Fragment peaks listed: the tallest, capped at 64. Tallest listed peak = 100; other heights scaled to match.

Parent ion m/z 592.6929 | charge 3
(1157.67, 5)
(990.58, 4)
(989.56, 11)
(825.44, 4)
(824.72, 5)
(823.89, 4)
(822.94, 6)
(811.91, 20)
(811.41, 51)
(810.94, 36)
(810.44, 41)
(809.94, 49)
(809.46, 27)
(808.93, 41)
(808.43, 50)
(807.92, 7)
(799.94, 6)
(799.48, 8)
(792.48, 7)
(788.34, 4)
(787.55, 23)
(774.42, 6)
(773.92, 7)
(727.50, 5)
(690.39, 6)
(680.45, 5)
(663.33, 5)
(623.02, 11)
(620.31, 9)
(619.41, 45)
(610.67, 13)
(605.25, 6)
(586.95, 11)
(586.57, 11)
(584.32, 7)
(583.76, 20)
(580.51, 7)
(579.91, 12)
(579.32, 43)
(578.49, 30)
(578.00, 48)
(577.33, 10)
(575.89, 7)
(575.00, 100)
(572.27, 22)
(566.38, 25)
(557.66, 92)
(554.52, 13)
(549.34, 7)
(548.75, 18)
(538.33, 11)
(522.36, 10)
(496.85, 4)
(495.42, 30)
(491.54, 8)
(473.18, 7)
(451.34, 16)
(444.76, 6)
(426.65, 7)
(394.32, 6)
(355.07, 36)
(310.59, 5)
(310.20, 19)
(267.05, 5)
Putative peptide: (+304.21)-RTTPQTPAPAK(+304.21)
Confidence: 99%
Chemical formula: C66[13C]14H136N18[15N]4O22; Protein: Magnesium and cobalt transport protein CorA (KY5_6508c, A0A291QJ44); Residues: 28-38; Precursor neutral mass: 1775.057 Da
Peak annotations:
ion	m/z
y3^2+	310.20
y5^2+	394.32
y1	451.34
b6^2+	495.42
y2	522.36
y8^2+	557.66
b8^2+	579.32
parent-H2O^3+	586.95
y3	619.41
y3 13C	620.31
y4	690.39
y5	787.55
b6	989.56
b6 13C	990.58
b8	1157.67

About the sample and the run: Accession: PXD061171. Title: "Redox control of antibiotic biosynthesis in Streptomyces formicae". Material from Streptomyces formicae was analysed. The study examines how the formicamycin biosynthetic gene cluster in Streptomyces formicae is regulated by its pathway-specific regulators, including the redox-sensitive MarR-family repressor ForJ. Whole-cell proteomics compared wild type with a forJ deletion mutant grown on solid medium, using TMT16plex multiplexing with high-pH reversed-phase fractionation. Proteins were subjected to digestion with trypsin. Mass spectrometer Orbitrap Eclipse, fragmentation CID. The fragment scans are low resolution (about ±0.5 m/z).